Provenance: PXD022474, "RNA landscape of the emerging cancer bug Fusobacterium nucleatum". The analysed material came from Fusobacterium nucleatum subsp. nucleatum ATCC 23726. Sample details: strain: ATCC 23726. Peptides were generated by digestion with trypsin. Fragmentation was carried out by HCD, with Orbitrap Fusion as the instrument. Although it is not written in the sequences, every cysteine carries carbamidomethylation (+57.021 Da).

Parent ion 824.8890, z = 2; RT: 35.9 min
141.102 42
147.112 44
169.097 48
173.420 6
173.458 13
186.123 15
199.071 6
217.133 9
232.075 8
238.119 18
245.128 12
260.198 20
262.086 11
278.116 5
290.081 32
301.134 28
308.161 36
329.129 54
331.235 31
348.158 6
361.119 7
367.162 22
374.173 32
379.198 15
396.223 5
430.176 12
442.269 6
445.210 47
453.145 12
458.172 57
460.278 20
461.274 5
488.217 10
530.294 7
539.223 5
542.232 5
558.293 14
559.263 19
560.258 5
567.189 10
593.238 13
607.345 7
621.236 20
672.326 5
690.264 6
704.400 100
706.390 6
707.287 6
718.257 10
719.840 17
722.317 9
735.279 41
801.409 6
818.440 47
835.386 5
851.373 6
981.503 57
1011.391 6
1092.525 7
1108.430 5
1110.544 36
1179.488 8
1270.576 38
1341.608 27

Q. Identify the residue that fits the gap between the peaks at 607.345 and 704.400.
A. Here the gap is 97.055, a match for proline (P) with its residue mass of 97.053.

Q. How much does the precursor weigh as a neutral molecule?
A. 1647.763 Da [(m/z − 1.00728) × 2].

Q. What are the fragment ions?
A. 141.102 -> internal PA-CO, 147.112 -> y1, 169.097 -> internal PA, 217.133 -> internal PF-CO, 232.075 -> internal AC, 245.128 -> internal PF, 260.198 -> y2, 262.086 -> internal CE-CO, 278.116 -> internal YN, 290.081 -> internal CE, 308.161 -> b3, 329.129 -> internal PAC, 331.235 -> y3, 348.158 -> internal FEA, 361.119 -> internal ACE, 374.173 -> internal PFE, 379.198 -> b4, 442.269 -> y4-H2O, 445.210 -> internal PFEA, 453.145 -> internal CEY, 458.172 -> internal PACE, 460.278 -> y4, 488.217 -> internal NPFE, 539.223 -> b5, 558.293 -> internal PFEAI, 567.189 -> internal CEYN, 607.345 -> y5, 621.236 -> internal PACEY, 704.400 -> y6, 719.840 -> y12 2+, 735.279 -> internal PACEYN, 801.409 -> y7-NH3, 818.440 -> y7, 981.503 -> y8, 1092.525 -> y9-H2O, 1110.544 -> y9, 1270.576 -> y10, 1341.608 -> y11

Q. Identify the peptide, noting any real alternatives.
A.
1. [-17.0265]-QVPACEYNPFEAIK (0.99)